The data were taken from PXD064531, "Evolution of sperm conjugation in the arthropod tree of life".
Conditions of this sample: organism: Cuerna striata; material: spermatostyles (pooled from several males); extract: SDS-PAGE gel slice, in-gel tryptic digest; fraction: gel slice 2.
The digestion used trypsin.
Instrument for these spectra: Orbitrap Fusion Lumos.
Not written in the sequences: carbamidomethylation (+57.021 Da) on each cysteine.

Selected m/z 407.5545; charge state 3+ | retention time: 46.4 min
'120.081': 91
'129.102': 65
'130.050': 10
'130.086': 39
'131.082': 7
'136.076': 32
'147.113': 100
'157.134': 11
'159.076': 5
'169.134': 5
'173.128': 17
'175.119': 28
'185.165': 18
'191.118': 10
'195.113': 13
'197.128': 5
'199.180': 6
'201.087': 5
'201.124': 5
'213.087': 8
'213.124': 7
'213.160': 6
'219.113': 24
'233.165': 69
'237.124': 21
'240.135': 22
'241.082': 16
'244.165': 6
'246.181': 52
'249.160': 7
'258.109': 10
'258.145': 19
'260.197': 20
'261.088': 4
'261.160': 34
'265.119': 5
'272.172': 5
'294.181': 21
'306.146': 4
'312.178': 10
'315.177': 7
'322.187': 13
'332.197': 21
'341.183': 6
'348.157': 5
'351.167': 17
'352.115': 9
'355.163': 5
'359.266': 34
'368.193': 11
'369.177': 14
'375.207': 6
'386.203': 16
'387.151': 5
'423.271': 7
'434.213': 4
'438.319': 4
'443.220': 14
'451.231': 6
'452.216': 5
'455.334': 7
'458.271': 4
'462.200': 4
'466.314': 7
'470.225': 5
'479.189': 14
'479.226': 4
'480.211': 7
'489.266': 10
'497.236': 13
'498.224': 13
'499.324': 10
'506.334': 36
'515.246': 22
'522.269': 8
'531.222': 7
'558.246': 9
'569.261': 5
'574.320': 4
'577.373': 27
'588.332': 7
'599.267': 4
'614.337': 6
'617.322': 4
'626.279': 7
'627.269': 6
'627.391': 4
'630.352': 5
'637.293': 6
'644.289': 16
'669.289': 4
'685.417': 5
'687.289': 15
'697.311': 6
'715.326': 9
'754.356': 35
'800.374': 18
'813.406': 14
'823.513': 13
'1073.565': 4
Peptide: KEQEEAFLVK (0.99)
Elemental formula: C55H89N13O18
Calculated monoisotopic mass: 1219.6449 Da
Protein match: Dynein regulatory complex subunit 4 (g.20237, A0A1B6FRT5)
Order not fixed by the main ion series: K1-E2
Fragment ions: y1 = 147.113, y2 = 246.181, y3 = 359.266, y4 = 506.334, y5 = 577.373, b2 = 258.145, b3 = 386.203, b4 = 515.246, b5 = 644.289, b6 = 715.326, y1-H2O = 129.102, y1-NH3 = 130.086, b2-H2O = 240.135, b3-H2O = 368.193, b3-NH3 = 369.177, b4-H2O = 497.236, b4-NH3 = 498.224, b5-H2O = 626.279, b6-H2O = 697.311, internal AFL = 332.197, internal EAF = 348.157, internal EQE = 387.151, immonium F = 120.081